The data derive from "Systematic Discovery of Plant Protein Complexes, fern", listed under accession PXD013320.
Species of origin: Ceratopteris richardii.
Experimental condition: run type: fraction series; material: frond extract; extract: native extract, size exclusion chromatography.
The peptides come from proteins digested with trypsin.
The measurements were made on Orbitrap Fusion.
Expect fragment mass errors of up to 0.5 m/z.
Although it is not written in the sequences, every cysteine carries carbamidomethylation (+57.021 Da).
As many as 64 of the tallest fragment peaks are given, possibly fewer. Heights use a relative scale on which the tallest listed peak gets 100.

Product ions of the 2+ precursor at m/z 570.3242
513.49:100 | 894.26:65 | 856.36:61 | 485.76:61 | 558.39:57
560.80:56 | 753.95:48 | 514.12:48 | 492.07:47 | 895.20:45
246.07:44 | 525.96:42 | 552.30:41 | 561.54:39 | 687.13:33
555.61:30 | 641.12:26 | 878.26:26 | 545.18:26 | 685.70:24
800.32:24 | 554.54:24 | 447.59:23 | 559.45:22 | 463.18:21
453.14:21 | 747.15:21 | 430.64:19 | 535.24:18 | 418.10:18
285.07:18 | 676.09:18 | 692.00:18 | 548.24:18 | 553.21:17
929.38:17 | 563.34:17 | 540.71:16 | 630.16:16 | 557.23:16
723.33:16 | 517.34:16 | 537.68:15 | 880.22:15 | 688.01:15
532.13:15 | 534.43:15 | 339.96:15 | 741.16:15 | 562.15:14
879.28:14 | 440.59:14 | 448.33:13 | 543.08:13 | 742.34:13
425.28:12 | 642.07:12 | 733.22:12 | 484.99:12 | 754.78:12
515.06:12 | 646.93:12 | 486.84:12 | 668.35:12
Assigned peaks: 246.07 is y2 +AR; 418.10 is y4 +GD; 630.16 is y6 +LV; 687.13 is y7 +G; 800.32 is y8 +I; 929.38 is y9 +E; 513.49 is y10^2 +P; 339.96 is b3 +IPE; 453.14 is b4 +I; 894.26 is b9; 492.07 is b5-H2O; 561.54 is precursor-H2O^2; 688.01 is y7+i; 895.20 is b9+i
Sequence: IPEIGLVGDAR
Reliability: high
Mass error: -0.7 ppm
Intensity explained: 31%
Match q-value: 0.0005
Species: Ceratopteris richardii
Measured neutral mass: 1138.634 Da